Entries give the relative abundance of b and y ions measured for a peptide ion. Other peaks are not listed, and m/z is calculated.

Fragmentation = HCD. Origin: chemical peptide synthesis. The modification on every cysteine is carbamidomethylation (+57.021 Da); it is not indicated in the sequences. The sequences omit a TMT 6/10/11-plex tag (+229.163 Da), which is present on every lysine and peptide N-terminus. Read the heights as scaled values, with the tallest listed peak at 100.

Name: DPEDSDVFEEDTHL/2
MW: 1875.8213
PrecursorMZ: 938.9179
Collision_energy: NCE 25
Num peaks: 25
269.161 100 y2
345.197 89 b1
370.208 56 y3
485.235 20 y4
571.292 8 b3
596.262 4 y10^2
614.278 19 y5
686.319 49 b4
743.321 11 y6
766.823 2 y13^2
773.352 4 b5
873.371 95 b13^2
888.378 42 b6
890.389 15 y7
987.447 40 b7
989.457 16 y8
1104.484 2 y9
1134.515 21 b8
1191.516 17 y10
1263.558 20 b9
1306.543 3 y11
1392.600 14 b10
1507.627 36 b11
1532.639 24 y13
1608.675 35 b12

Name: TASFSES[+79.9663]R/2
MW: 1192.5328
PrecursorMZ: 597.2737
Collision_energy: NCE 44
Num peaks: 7
175.119 67 y1
331.218 46 b1
402.255 45 b2
489.287 100 b3
636.355 49 b4
723.387 31 b5
852.430 9 b6

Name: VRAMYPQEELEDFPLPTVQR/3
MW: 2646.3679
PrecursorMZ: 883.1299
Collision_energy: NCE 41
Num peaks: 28
175.119 55 y1
243.174 5 b2^2
300.677 7 y5^2
303.178 15 y2
329.239 15 b1
344.212 9 b4^2
402.246 13 y3
425.744 25 b5^2
474.270 37 b6^2
503.294 13 y4
538.300 68 b7^2
600.346 92 y5
602.821 88 b8^2
667.342 95 b9^2
687.417 18 b4
713.430 17 y6
723.884 20 b10^2
788.406 17 b11^2
810.483 100 y7
845.919 36 b12^2
850.481 37 b5
957.552 57 y8
1072.579 16 y9
1075.592 10 b7
1201.621 8 y10
1204.635 4 b8
1314.705 7 y11
1333.677 9 b9

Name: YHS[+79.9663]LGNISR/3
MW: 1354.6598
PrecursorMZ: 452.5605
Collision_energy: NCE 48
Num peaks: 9
175.119 76 y1
262.151 29 y2
265.650 25 b2^2
375.235 12 y3
393.234 100 b1
489.278 9 y4
530.292 12 b2
546.299 36 y5
659.383 7 y6

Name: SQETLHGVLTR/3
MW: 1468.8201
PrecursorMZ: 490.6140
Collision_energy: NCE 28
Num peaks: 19
175.119 8 y1
276.167 2 y2
341.703 88 y6^2
389.251 10 y3
398.245 6 y7^2
445.261 6 b2
448.769 8 y8^2
463.251 33 b6^2
488.319 12 y4
491.761 21 b7^2
541.296 10 b8^2
545.341 100 y5
574.303 19 b3
597.838 6 b9^2
648.361 2 b10^2
675.351 31 b4
682.399 31 y6
788.435 42 b5
795.484 4 y7

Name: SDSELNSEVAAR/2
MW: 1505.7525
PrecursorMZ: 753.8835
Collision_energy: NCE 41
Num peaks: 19
175.119 93 y1
246.156 12 y2
317.193 27 y3
416.262 44 y4
432.229 64 b2
519.261 19 b3
545.304 8 y5
632.336 14 y6
648.304 100 b4
746.379 12 y7
761.388 57 b5
859.463 30 y8
875.431 38 b6
962.463 23 b7
988.506 8 y9
1075.538 63 y10
1091.505 46 b8
1190.565 20 y11
1261.611 5 b10

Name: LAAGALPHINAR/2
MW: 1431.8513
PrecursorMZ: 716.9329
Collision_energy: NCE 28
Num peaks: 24
175.119 27 y1
246.156 7 y2
343.254 95 b1
360.199 9 y3
414.291 66 b2
473.283 9 y4
480.795 38 b8^2
485.328 53 b3
537.337 13 b9^2
542.350 14 b4
545.809 4 y11^2
594.359 21 b10^2
610.342 7 y5
613.387 45 b5
629.877 18 b11^2
707.395 100 y6
726.471 91 b6
820.479 18 y7
891.516 15 y8
948.537 47 y9
960.583 11 b8
1019.574 44 y10
1090.612 96 y11
1187.710 5 b10

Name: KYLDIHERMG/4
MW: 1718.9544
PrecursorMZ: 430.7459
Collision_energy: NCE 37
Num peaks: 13
207.080 2 y2
294.218 8 b1^2
315.145 54 y5^2
363.181 10 y3
371.687 7 y6^2
375.749 16 b2^2
432.291 11 b3^2
489.805 100 b4^2
492.223 38 y4
546.347 3 b5^2
629.282 16 y5
742.366 2 y6
857.393 1 y7

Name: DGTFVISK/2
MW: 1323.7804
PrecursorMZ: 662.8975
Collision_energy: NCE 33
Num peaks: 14
345.197 66 b1
376.276 49 y1
402.219 21 b2
463.308 100 y2
503.266 47 b3
576.392 83 y3
650.335 68 b4
675.460 46 y4
749.403 98 b5
822.529 38 y5
862.487 53 b6
923.576 10 y6
949.519 21 b7
980.598 37 y7

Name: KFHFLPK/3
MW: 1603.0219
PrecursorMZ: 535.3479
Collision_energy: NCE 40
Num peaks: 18
237.168 4 y2^2
294.218 12 b1^2
367.752 10 b2^2
376.276 44 y1
435.774 7 y5^2
436.281 82 b3^2
473.328 100 y2
509.816 34 b4^2
566.358 9 b5^2
586.413 25 y3
587.428 17 b1
733.481 15 y4
734.497 11 b2
870.540 7 y5
871.555 12 b3
1017.608 5 y6
1018.624 10 b4
1131.708 6 b5

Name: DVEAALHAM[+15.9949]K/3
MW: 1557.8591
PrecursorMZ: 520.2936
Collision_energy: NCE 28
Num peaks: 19
297.678 7 y3^2
345.197 4 b1
366.207 100 y4^2
376.276 25 y1
422.749 15 y5^2
444.266 3 b2
458.268 4 y6^2
483.266 97 b7^2
493.786 14 y7^2
518.785 69 b8^2
523.311 41 y2
573.308 15 b3
592.303 17 b9^2
594.348 78 y3
607.842 7 y9^2
644.345 14 b4
715.382 70 b5
731.407 14 y4
828.466 97 b6

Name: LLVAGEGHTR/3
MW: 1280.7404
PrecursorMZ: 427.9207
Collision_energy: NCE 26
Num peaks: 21
175.119 16 y1
207.116 10 y3^2
235.627 24 y4^2
276.167 12 y2
300.148 6 y5^2
328.659 34 y6^2
343.254 17 b1
364.178 33 y7^2
413.226 18 y3
456.338 92 b2
470.247 52 y4
554.322 4 b9^2
555.407 100 b3
599.290 16 y5
626.444 25 b4
656.311 69 y6
683.465 26 b5
727.348 46 y7
812.508 7 b6
826.417 4 y8
869.529 5 b7

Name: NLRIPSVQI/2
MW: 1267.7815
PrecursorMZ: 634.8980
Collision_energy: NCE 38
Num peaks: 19
132.102 5 y1
260.160 17 y2
344.213 15 b1
359.229 2 y3
363.745 5 b4^2
412.271 4 b5^2
455.787 37 b6^2
457.297 8 b2
505.321 32 b7^2
543.314 20 y5
569.351 100 b8^2
613.398 15 b3
656.398 4 y6
726.482 6 b4
812.499 6 y7
910.567 11 b6
925.583 7 y8
1009.636 17 b7
1137.694 4 b8